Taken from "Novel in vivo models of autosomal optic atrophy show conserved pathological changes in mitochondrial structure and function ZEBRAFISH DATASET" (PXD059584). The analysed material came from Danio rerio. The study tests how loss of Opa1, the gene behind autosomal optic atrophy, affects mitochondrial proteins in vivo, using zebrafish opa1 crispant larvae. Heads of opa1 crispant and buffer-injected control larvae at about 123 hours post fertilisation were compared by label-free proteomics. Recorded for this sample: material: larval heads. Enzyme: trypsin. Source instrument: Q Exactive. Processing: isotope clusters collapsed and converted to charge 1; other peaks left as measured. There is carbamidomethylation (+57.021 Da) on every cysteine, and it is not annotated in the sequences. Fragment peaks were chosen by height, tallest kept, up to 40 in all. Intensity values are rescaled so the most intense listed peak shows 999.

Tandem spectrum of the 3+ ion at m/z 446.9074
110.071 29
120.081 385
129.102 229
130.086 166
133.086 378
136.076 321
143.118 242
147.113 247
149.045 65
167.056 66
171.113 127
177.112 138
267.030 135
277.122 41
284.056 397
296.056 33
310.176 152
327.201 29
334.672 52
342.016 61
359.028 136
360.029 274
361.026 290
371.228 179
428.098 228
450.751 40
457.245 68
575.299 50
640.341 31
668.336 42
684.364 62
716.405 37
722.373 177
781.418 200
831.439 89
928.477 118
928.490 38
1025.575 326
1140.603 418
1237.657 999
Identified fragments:
147.113: y1
310.176: y2
457.245: y3
1025.575: y8
1140.603: y9
1237.657: y10
129.102: y1-H2O
130.086: y1-NH3
171.113: a2
668.336: internal PDGREI
120.081: F immonium
136.076: Y immonium
Suggested sequence: TPDGREIIFYK, 0.99
Molecular formula: C62H95N15O18; Monoisotopic mass: 1337.6980 Da; Error: +1.8 ppm; Explained intensity: 49%; Neutral mass: 1337.700 Da